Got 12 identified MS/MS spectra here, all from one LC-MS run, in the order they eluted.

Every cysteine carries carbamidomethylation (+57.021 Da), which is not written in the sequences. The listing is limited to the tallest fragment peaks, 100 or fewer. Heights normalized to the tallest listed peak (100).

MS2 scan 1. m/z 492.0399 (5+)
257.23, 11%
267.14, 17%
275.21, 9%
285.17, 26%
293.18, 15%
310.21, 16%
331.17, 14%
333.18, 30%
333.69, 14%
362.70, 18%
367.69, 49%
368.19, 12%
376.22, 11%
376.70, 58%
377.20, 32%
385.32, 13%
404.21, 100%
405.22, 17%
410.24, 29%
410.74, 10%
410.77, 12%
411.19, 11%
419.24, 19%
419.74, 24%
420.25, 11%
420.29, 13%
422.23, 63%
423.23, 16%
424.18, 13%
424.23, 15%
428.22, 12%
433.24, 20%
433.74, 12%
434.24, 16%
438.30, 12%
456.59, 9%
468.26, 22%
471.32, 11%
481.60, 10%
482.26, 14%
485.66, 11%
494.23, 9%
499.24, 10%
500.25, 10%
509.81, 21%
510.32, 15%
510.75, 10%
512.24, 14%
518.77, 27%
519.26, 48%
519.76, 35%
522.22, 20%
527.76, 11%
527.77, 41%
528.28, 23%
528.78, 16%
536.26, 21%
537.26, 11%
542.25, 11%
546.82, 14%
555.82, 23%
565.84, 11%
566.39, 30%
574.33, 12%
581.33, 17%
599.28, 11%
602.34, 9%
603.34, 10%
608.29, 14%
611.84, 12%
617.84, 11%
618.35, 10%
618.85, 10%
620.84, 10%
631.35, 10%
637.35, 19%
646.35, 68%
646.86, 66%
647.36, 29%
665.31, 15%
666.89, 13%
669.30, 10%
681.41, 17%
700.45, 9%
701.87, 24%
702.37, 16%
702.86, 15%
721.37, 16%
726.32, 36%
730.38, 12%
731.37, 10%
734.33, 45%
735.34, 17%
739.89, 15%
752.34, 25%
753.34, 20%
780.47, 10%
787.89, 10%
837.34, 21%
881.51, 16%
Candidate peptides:
1. HFHWGSLDGQGSEHTVDKKKY - 0.99
Modified residues: none | Matched intensity: 34% | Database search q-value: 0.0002 | Precursor neutral mass: 2455.163 Da
Peaks accounted for: b2 at 285.17; y2 at 310.21; b5++ at 333.18; b6++ at 376.70; b3-H2O at 404.21; b3-H2O 13C at 405.22; b3 at 422.23; b3 13C at 423.23; y3 at 438.30; b9++ at 519.26; y4 at 566.39; b4 at 608.29; b11++ at 611.84; y10++ at 617.84; y11++ at 646.35; b5 at 665.31; y5 at 681.41; b6-H2O at 734.33; b6-H2O 13C at 735.34; b6 at 752.34; y6 at 780.47; y7 at 881.51

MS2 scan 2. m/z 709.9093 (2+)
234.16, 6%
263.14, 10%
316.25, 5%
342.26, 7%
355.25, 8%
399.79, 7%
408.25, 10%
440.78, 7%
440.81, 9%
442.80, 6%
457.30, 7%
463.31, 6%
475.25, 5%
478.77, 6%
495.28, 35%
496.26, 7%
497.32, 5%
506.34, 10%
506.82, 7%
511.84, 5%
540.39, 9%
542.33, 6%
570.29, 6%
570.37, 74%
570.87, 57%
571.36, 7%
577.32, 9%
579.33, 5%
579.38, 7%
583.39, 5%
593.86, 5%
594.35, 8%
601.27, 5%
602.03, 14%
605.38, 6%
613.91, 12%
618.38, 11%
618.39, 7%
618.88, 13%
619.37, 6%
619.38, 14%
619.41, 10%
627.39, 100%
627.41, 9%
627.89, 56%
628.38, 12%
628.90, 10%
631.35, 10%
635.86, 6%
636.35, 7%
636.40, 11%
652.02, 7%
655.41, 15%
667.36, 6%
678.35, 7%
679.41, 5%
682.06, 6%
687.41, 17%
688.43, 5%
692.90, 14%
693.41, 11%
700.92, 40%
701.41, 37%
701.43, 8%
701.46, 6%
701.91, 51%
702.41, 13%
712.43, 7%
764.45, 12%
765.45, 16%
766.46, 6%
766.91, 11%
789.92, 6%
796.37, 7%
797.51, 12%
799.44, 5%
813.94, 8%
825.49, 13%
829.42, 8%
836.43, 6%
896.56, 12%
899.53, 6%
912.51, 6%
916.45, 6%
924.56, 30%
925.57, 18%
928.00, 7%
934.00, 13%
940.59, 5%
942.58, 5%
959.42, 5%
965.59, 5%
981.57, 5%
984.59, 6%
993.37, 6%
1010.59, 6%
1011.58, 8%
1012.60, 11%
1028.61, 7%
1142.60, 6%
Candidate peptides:
1. RLAKADGIVSKNF - 0.99
Modified residues: none | Matched intensity: 36% | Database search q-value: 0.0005 | Precursor neutral mass: 1417.804 Da
Peaks accounted for: y2-NH3 at 263.14; y3 at 408.25; y4 at 495.28; y4 13C at 496.26; b10++ at 506.34; b5 at 540.39; b11++ at 570.37; y5-NH3 at 577.32; y5 at 594.35; b12++ or a6 at 627.39; b6 at 655.41; p-H2O++ at 700.92; b7 at 712.43; y7 at 764.45; a8 at 797.51; b8 at 825.49; a9 at 896.56; b9 at 924.56; b9 13C at 925.57; b10 at 1011.58

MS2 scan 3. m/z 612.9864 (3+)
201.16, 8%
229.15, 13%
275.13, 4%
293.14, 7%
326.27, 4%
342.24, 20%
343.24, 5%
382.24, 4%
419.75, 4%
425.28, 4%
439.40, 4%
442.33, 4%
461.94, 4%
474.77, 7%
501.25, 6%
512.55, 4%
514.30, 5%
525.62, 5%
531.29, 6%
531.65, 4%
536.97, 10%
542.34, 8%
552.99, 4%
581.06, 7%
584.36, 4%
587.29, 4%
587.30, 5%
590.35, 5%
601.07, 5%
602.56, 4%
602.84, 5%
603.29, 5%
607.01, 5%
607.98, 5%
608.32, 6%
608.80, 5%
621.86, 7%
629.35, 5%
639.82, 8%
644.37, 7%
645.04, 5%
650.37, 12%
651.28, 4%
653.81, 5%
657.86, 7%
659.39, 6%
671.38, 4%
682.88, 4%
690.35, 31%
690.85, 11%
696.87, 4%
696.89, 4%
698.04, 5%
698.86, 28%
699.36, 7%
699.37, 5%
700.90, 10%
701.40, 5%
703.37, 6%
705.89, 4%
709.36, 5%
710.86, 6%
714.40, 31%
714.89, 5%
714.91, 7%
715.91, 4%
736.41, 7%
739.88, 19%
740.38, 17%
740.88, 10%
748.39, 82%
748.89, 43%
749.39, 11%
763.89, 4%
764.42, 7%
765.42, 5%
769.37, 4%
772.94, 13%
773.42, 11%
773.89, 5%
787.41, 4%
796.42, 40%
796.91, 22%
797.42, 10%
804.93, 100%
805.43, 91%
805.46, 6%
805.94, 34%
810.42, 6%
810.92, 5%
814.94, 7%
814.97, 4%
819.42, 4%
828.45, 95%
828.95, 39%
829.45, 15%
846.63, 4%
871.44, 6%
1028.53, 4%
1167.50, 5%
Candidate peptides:
1. DILVTKDNQTRSVGQY - 0.99
Modified residues: none | Matched intensity: 32% | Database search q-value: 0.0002 | Precursor neutral mass: 1835.937 Da
Peaks accounted for: a2 at 201.16; b2 at 229.15; b3 at 342.24; y14+++ at 536.97; b5 at 542.34; y12++ at 698.86; y6 at 709.36; y13++ at 748.39; y14++ at 804.93; y7 at 810.42; b15++ at 828.45; y10 at 1167.50

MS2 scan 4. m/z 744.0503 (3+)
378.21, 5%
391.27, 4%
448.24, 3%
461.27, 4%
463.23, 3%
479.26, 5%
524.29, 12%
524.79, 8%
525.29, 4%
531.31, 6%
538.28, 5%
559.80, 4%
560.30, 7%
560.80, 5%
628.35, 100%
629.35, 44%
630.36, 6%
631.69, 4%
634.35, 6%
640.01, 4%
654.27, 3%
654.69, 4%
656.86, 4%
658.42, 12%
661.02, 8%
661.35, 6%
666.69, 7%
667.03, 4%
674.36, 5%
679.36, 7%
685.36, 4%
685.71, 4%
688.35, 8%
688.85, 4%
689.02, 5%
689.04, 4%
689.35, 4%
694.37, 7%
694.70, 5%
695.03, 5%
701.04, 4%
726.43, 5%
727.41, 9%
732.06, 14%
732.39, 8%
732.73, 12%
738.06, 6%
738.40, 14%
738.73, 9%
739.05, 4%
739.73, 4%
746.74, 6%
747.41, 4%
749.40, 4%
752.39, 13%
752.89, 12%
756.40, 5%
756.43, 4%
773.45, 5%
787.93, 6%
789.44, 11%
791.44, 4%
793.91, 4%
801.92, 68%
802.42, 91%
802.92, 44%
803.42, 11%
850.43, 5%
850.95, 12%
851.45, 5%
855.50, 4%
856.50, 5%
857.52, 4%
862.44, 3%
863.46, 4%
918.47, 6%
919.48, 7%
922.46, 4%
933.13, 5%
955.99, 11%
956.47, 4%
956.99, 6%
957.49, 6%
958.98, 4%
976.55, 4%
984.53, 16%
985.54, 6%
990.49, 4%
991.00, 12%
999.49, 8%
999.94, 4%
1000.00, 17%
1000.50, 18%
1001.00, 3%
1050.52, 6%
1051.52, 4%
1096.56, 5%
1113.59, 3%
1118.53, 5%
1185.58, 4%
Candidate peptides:
1. YVKPVAMEEAQEKVPPNSTL - 0.99
Modified residues: none | Matched intensity: 39% | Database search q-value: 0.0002 | Precursor neutral mass: 2229.129 Da
Peaks accounted for: b3 at 391.27; b9++ at 524.29; y5 at 531.31; y6 at 628.35; y6 13C at 629.35; b6 at 658.42; y7 at 727.41; p-H2O+++ at 738.40; b13++ at 752.39; b7 at 789.44; b14++ at 801.92; y8 at 855.50; b8 at 918.47; b17++ at 955.99; y9 at 984.53; y9 13C at 985.54; b18-NH3++ or b18-H2O++ at 991.00; b18++ at 1000.00; b10 at 1118.53

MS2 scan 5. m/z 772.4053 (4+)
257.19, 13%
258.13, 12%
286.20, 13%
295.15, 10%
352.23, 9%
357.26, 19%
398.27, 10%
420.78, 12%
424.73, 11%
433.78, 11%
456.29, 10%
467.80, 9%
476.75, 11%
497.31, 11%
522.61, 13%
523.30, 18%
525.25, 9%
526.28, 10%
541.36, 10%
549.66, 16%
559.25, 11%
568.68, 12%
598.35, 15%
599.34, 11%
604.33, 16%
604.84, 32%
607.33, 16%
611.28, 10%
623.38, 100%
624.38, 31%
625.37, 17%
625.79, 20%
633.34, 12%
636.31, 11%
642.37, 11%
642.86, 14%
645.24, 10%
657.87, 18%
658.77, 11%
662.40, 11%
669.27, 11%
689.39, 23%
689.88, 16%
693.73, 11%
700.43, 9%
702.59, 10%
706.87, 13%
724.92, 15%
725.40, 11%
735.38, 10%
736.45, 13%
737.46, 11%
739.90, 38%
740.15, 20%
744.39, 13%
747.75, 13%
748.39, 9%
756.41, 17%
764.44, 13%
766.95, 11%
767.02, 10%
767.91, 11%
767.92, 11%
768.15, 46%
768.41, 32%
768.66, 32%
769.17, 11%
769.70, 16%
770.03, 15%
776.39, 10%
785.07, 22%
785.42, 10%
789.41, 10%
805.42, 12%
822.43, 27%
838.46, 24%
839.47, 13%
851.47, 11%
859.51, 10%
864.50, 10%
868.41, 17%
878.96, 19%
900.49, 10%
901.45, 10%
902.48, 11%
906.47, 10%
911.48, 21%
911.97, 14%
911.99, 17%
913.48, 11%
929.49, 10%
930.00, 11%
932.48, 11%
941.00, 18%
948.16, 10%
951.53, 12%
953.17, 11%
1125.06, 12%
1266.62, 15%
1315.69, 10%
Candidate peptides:
1. RAQLEQLTTKDHGPVFGPCSQLPRHTL - 0.99
Modified residues: only the fixed ones | Matched intensity: 26% | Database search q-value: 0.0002 | Precursor neutral mass: 3085.592 Da
Peaks accounted for: y3-H2O at 352.23; y4 at 526.28; b5 at 598.35; y10++ at 604.84; y5 at 623.38; y5 13C at 624.38; b11++ at 642.86; y6 at 736.45; b13++ at 739.90; y13++ at 756.41; p-H2O++++ at 768.15; b7-NH3 or b22+++ at 822.43; y7 at 864.50; b16++ or y24+++ at 911.48; y8 at 951.53

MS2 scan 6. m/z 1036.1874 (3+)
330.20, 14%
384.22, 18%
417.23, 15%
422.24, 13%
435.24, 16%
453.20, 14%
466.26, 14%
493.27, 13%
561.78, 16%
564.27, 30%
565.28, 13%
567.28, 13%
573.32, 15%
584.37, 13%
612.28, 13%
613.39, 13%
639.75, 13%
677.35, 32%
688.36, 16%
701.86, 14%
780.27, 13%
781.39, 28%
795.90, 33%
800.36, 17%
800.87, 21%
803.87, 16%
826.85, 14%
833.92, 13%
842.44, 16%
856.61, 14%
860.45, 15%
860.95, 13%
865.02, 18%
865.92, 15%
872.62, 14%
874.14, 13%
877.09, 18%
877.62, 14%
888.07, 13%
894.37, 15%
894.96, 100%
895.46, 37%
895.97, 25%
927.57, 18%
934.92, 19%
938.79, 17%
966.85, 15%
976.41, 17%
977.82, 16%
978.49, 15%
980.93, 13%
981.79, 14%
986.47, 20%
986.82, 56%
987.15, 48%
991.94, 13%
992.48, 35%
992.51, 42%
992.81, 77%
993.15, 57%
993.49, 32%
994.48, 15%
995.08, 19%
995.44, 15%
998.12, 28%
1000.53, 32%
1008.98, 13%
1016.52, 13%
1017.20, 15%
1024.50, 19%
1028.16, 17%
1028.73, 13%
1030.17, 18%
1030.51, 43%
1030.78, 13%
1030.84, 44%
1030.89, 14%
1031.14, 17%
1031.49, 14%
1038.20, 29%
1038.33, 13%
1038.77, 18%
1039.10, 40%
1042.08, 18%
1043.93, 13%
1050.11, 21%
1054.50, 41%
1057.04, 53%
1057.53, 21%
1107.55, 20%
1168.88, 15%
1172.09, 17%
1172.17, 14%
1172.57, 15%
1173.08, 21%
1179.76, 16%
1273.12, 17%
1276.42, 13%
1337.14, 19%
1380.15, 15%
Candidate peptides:
1. TQGKVVGQTTPESFEKAPQVTESIESSEL - 0.90
Modified residues: none | Matched intensity: 25% | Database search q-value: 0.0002 | Precursor neutral mass: 3105.540 Da
Peaks accounted for: y4-H2O at 417.23; y4 at 435.24; y5 at 564.27; y5 13C at 565.28; y6 at 677.35; b8-NH3 at 781.39; b17++ at 894.96; b28+++ at 992.81; b10 at 1000.53; p-H2O+++ at 1030.51; y19++ at 1054.50; b20++ at 1057.04; b21++ at 1107.55; b22++ at 1172.09; b26++ at 1380.15

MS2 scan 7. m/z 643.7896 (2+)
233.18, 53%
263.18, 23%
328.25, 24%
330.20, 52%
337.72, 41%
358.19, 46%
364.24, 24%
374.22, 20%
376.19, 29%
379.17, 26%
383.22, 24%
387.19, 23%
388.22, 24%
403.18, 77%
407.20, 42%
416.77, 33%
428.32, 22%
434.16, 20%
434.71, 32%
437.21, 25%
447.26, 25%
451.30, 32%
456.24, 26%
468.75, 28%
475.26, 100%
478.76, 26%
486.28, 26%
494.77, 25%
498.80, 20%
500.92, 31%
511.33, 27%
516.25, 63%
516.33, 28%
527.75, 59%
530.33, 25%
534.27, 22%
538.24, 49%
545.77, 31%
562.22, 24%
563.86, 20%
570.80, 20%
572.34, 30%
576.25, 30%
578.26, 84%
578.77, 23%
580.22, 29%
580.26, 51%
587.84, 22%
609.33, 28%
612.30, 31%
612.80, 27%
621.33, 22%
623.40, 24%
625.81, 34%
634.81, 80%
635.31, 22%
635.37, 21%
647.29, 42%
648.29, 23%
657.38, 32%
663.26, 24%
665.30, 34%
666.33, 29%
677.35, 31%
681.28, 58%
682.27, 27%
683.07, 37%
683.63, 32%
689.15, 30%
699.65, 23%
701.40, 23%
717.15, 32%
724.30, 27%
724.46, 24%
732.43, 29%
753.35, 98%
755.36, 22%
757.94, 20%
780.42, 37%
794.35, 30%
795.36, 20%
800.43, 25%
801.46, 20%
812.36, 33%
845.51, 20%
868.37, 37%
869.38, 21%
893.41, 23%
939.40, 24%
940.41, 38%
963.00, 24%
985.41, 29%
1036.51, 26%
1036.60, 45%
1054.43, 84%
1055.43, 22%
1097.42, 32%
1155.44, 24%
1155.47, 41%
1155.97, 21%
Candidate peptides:
1. SKCVFMDADTL - 0.99
Modified residues: only the fixed ones | Matched intensity: 24% | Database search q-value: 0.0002 | Precursor neutral mass: 1285.565 Da
Peaks accounted for: y2 at 233.18; b3-H2O at 358.19; b3 at 376.19; a4 at 447.26; b4 at 475.26; y5 at 534.27; p-H2O++ at 634.81; y6 at 665.30; b6 at 753.35; y7 at 812.36; b7 at 868.37; b7 13C at 869.38; y8-H2O at 893.41; b8 at 939.40; b9-H2O at 1036.51; b9 at 1054.43; b9 13C at 1055.43; b10 at 1155.47

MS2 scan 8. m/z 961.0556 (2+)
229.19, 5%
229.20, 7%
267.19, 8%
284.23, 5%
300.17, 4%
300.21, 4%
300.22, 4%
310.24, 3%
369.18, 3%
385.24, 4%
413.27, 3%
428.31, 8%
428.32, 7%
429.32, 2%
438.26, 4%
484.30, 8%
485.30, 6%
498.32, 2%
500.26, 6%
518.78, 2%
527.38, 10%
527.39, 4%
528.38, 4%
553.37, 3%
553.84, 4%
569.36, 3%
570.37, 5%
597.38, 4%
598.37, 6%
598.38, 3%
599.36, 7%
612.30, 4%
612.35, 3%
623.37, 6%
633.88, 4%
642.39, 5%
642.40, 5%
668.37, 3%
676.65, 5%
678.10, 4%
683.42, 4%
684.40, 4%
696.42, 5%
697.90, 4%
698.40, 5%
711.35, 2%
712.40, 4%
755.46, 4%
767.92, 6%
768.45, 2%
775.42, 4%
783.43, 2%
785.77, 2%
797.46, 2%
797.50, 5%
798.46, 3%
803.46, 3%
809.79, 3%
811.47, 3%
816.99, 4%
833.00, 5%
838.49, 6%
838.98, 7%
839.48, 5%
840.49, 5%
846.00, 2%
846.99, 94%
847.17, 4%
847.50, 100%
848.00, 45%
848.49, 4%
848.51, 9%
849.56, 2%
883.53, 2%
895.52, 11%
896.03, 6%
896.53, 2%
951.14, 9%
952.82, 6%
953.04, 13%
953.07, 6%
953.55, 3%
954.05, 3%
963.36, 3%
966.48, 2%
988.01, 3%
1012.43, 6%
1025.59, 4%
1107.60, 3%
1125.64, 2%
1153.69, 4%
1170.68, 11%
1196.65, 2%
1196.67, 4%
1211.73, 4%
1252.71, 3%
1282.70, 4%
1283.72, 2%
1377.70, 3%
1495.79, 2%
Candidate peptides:
1. AIVEALNGKEVAAQVKAPL - 0.99
Modified residues: none | Matched intensity: 30% | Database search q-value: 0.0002 | Precursor neutral mass: 1920.097 Da
Peaks accounted for: y2 at 229.20; b3 at 284.23; y3 at 300.21; a4 at 385.24; b4 at 413.27; y4 at 428.31; b5 at 484.30; y5 at 527.38; a6 at 569.36; b6 at 597.38; a7 at 683.42; b7 at 711.35; b8 at 768.45; y8 at 797.50; y8 13C at 798.46; b17++ at 846.99; b18++ at 895.52; p-NH3++ at 953.04; b11-NH3 at 1107.60; y11 at 1153.69; b14-NH3 at 1377.70

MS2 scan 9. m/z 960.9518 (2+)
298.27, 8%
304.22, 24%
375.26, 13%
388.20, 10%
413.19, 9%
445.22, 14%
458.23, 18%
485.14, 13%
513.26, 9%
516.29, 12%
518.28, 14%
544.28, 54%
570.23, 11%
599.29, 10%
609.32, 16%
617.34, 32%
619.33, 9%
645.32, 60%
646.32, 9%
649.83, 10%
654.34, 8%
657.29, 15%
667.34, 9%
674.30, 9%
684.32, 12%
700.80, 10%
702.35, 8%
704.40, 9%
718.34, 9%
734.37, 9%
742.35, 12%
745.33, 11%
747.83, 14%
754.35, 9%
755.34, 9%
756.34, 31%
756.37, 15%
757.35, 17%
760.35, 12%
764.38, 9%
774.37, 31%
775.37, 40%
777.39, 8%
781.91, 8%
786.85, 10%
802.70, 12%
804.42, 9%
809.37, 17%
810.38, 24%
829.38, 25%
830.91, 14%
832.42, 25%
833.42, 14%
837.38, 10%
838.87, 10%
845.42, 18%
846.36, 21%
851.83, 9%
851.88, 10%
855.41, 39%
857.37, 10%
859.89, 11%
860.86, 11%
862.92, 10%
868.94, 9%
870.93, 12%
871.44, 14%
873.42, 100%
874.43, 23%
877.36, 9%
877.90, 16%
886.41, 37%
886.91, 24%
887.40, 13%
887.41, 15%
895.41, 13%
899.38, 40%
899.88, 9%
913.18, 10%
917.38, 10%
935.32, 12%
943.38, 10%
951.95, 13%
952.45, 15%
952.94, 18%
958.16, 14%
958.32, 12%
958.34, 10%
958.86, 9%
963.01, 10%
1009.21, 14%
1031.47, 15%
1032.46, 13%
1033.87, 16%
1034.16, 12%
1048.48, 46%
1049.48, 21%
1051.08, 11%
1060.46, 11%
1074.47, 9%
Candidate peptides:
1. SLEDVTEVSEQSNQATAL - 0.99
Modified residues: none | Matched intensity: 37% | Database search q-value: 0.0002 | Precursor neutral mass: 1919.889 Da
Peaks accounted for: y3 at 304.22; y4 at 375.26; b4 at 445.22; a5 at 516.29; b5 at 544.28; y6-H2O at 599.29; y6 at 617.34; b6 at 645.32; b6 13C at 646.32; y7 at 704.40; b7-H2O at 756.34; b7 at 774.37; y8 at 832.42; y8 13C at 833.42; a8 at 845.42; b8-H2O at 855.41; b8 at 873.42; b8 13C at 874.43; p-H2O++ at 951.95; y10 at 1048.48; y10 13C at 1049.48

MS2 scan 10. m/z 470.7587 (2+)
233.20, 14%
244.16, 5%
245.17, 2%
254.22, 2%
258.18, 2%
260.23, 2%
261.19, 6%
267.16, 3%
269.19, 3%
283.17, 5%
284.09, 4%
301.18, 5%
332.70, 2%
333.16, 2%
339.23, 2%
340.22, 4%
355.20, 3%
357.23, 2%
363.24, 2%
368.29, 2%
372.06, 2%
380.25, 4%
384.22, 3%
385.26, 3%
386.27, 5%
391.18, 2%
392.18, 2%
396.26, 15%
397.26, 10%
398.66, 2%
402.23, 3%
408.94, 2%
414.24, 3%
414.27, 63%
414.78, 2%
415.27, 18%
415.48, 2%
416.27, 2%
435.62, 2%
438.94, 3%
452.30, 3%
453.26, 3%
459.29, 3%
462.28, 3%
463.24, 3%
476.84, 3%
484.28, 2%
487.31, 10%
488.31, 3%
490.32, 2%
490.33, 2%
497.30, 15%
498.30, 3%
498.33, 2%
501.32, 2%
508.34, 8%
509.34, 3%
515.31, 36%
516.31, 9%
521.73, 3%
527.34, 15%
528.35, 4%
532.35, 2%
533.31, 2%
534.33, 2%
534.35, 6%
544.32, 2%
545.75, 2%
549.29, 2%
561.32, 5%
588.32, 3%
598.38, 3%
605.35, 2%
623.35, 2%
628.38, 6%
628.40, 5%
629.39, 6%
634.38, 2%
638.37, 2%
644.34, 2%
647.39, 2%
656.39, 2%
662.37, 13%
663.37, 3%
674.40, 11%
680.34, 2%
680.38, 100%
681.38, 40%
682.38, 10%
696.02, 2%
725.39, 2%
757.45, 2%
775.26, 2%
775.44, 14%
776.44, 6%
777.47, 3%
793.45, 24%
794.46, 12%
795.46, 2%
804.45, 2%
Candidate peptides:
1. FLGDKITF - 0.99
Modified residues: none | Matched intensity: 40% | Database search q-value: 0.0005 | Precursor neutral mass: 939.503 Da
Peaks accounted for: a2 at 233.20; b2 at 261.19; y2 at 267.16; y3 at 380.25; y4 at 508.34; y4 13C at 509.34; b5-NH3 at 544.32; b5 at 561.32; y5-H2O at 605.35; y5 at 623.35; y6-H2O at 662.37; b6 at 674.40; y6 at 680.38; y6 13C at 681.38; b7 at 775.44; y7 at 793.45; y7 13C at 794.46

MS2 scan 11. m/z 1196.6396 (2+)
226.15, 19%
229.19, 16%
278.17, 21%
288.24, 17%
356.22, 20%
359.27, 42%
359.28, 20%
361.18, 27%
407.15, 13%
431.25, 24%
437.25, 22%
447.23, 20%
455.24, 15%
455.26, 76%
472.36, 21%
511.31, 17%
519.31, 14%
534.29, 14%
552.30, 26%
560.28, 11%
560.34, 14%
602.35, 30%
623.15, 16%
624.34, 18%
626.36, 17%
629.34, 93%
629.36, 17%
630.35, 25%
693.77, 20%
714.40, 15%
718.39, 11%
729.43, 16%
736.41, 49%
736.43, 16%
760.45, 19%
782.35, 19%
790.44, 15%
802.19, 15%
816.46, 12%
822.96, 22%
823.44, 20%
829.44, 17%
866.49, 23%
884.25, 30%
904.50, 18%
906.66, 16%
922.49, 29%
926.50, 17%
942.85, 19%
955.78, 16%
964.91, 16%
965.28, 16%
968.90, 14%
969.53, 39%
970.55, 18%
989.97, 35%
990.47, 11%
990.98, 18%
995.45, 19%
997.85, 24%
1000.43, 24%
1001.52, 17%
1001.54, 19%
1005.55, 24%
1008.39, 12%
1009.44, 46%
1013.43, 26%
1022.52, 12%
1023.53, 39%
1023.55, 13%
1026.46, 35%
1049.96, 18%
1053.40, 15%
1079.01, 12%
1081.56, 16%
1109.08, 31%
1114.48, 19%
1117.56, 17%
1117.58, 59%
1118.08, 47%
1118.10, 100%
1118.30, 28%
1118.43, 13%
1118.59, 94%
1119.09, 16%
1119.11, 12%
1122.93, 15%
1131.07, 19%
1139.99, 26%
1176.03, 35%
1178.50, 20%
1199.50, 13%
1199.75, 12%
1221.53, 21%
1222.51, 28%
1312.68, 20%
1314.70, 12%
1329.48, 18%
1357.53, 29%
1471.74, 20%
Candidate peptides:
1. SAPQAPALSVTGPITANSEQIARL - 0.99
Modified residues: none | Matched intensity: 27% | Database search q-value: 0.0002 | Precursor neutral mass: 2391.265 Da
Peaks accounted for: y2 at 288.24; a4 at 356.22; y3 at 359.27; b5-H2O at 437.25; b5 at 455.26; y4 at 472.36; b6-H2O at 534.29; b6 at 552.30; b8-H2O at 718.39; y6 at 729.43; b8 at 736.41; y7 at 816.46; b9 at 823.44; b10-H2O at 904.50; b10 at 922.49; y19++ at 969.53; y9 at 1001.54; b11-H2O at 1005.55; b11 at 1023.53; y22++ at 1118.10; y12 at 1312.68

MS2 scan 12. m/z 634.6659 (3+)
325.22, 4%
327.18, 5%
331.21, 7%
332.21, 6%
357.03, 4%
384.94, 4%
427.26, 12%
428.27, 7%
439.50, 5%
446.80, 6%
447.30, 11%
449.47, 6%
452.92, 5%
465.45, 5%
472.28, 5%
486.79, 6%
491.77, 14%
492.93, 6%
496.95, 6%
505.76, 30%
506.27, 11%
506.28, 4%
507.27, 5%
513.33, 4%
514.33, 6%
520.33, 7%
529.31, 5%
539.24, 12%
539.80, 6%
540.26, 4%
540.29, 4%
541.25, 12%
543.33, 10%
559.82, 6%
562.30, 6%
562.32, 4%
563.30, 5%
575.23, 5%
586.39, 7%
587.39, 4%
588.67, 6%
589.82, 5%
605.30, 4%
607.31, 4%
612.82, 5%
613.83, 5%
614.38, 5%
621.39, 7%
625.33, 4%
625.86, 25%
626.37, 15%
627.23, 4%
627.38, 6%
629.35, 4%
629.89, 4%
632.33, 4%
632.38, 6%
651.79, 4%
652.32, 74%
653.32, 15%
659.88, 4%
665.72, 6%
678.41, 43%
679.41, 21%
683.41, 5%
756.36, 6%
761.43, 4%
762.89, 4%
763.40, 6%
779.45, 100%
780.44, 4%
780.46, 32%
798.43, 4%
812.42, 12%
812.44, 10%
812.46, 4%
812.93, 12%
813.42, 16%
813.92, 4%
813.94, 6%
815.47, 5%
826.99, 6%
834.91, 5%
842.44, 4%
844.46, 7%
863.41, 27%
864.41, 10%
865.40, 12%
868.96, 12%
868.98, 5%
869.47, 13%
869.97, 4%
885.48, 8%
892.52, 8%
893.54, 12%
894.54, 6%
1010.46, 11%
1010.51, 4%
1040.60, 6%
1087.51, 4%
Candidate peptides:
1. HGGTGELPNFITGSRVIF - 0.99
Modified residues: none | Matched intensity: 44% | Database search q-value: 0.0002 | Precursor neutral mass: 1900.976 Da
Peaks accounted for: b10++ at 505.76; y9++ at 520.33; b6 at 539.24; y5 at 621.39; y11++ at 625.86; b7 at 652.32; b7 13C at 653.32; y6 at 678.41; y6 13C at 679.41; y7-H2O at 761.43; y7 at 779.45; y7 13C at 780.44; b16++ at 812.42; b9 at 863.41; b9 13C at 864.41; b17++ at 868.96; y8 at 892.52; b10 at 1010.46

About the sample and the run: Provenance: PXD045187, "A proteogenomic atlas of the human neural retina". The sample comes from Homo sapiens. Proteogenomic atlas of the healthy human neural retina, combining long-read RNA sequencing, whole-genome sequencing and shotgun proteomics to find novel transcript and protein isoforms. Neural retina from three donors without visual impairment was digested with several proteases to maximise coverage and searched against a custom database of predicted novel open reading frames. Sample conditions: material: neural retina; clinical group: healthy (no visual impairment). The protease here was chymotrypsin. Spectrometer: timsTOF Pro 2. Fragment tolerance: 0.5 m/z.